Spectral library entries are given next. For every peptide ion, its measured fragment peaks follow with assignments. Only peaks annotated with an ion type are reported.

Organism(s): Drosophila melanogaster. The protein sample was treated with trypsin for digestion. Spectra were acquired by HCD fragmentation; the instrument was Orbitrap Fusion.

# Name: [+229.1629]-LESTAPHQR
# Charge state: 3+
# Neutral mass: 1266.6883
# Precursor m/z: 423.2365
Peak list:
175.119 : 35% = y1
207.124 : 9% = int. PH-CO
220.622 : 34% = y3^2
230.171 : 33% = tag ion
235.119 : 45% = int. PH
266.125 : 13% = int. HQ
269.148 : 24% = y4^2
286.151 : 19% = y2-NH3
303.178 : 39% = y2
315.260 : 22% = a1
343.255 : 62% = b1
363.178 : 8% = int. PHQ
440.237 : 69% = y3
444.303 : 19% = a2
472.298 : 87% = b2
520.264 : 16% = y4-NH3
531.336 : 20% = a3
537.290 : 100% = y4
541.319 : 38% = b3-H2O
559.330 : 69% = b3
608.328 : 14% = y5
632.383 : 33% = a4
642.368 : 41% = b4-H2O
660.378 : 38% = b4
703.421 : 7% = a5
731.416 : 9% = b5
//
Confidence: secure

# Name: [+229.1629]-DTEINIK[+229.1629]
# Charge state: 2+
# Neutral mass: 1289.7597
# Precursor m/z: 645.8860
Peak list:
230.170 : 100% = tag ion
345.197 : 46% = b1
376.275 : 65% = y1
418.250 : 11% = a2
446.245 : 17% = b2
489.360 : 28% = y2
547.292 : 22% = a3
575.287 : 81% = b3
586.376 : 5% = y3-NH3
603.403 : 42% = y3
636.882 : 11% = parent-H2O^2
660.377 : 14% = a4
688.371 : 38% = b4
716.487 : 23% = y4
774.420 : 10% = a5
802.415 : 78% = b5
845.530 : 10% = y5
887.504 : 10% = a6
915.499 : 26% = b6
946.577 : 24% = y6
//
Confidence: secure